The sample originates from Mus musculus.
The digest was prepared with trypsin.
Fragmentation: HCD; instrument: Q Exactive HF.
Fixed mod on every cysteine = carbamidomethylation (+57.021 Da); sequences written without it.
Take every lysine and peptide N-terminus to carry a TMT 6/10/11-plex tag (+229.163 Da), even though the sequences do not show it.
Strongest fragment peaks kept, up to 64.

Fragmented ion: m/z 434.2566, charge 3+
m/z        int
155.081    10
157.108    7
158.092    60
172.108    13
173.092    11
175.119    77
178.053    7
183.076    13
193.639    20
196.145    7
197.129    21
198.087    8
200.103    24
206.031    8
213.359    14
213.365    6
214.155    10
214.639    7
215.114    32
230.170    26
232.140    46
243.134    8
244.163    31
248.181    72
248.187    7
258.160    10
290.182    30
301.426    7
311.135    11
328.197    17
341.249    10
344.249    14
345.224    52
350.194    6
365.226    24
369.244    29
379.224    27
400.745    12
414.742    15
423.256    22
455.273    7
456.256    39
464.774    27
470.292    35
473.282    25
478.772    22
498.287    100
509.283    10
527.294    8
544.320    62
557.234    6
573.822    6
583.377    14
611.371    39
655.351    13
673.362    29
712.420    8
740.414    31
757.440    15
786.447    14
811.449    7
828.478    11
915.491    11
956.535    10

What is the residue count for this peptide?
9 residues.

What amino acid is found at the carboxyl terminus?
R, that is, arginine.

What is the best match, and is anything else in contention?
RELEAQLGR [almost certain]

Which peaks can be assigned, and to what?
mz,ion
157.108,y1-H2O
158.092,y1-NH3
172.108,int AQ-CO
175.119,y1
193.639,b1++
200.103,int AQ
215.114,y2-NH3
230.170,intact tag
232.140,y2
243.134,int EL
258.160,b2++
328.197,y3-NH3
345.224,y3
379.224,b4++
414.742,b5++
455.273,y4-H2O
456.256,y4-NH3
473.282,y4
478.772,b6++
498.287,b2-NH3
527.294,y5-NH3
544.320,y5
611.371,b3-NH3
655.351,y6-H2O
673.362,y6
740.414,b4-NH3
757.440,b4
786.447,y7
811.449,b5-NH3
828.478,b5
915.491,y8
956.535,b6

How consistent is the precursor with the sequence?
Theory gives m/z 434.2560; the error is then +1.4 ppm.

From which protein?
Centrosomal protein CCDC61 (Ccdc61, Q3UJV1), residues 191 to 199.